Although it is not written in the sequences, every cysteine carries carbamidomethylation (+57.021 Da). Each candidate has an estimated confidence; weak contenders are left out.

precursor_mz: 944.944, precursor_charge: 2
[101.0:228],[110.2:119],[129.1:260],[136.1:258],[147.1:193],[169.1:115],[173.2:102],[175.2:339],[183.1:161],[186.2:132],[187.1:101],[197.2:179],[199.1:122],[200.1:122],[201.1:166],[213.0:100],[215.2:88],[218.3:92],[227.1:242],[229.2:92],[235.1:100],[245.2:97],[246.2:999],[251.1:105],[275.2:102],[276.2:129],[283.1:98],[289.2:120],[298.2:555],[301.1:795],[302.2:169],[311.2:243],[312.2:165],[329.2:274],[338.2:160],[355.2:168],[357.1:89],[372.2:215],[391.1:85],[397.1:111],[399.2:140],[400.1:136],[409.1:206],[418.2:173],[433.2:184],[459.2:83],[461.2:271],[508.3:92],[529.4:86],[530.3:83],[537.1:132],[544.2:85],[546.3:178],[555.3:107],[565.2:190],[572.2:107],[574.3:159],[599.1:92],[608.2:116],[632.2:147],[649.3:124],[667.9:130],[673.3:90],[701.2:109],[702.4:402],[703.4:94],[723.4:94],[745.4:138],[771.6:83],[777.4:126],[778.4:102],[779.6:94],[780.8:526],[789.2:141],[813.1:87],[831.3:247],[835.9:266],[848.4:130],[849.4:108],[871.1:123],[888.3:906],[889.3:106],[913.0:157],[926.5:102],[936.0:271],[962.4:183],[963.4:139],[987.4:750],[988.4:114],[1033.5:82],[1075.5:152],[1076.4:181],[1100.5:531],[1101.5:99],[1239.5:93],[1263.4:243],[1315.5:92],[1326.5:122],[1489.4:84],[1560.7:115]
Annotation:
| m/z | ion |
|---|---|
| 110.2 | H immonium |
| 136.1 | Y immonium |
| 175.2 | y1 |
| 183.1 | b2-H2O |
| 201.1 | b2 |
| 246.2 | y2 |
| 301.1 | a3 |
| 311.2 | b3-H2O |
| 329.2 | b3 |
| 409.1 | b4-NH3 |
| 418.2 | y4 |
| 537.1 | b5-H2O |
| 555.3 | b5 |
| 565.2 | y5 |
| 608.2 | b6-H2O |
| 632.2 | y11²⁺ |
| 667.9 | y12²⁺ |
| 702.4 | y6 |
| 703.4 | y6 M+1 |
| 780.8 | y14²⁺ |
| 789.2 | b7 |
| 831.3 | y7 |
| 888.3 | y8 |
| 889.3 | y8 M+1 |
| 936.0 | prec-H2O²⁺ |
| 987.4 | y9 |
| 988.4 | y9 M+1 |
| 1100.5 | y10 |
| 1101.5 | y10 M+1 |
| 1263.4 | y11 |
| 1560.7 | y14 |
First choice: EAQPEAYIVGEHFGDAR
Estimated probability: 0.99
Chemical formula: C83H121N23O28
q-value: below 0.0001

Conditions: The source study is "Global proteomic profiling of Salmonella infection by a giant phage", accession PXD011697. The sample analysed here came from Salmonella phage SPN3US. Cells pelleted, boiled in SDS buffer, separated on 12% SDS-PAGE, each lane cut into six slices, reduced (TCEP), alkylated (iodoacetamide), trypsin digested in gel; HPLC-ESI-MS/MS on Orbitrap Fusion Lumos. Experimental condition: material: cells; medium: M9CA medium with glucose. Proteolysis was carried out with trypsin. Analysis was carried out on Orbitrap Fusion Lumos. Fragment masses are of low resolution, good to about 0.5 m/z.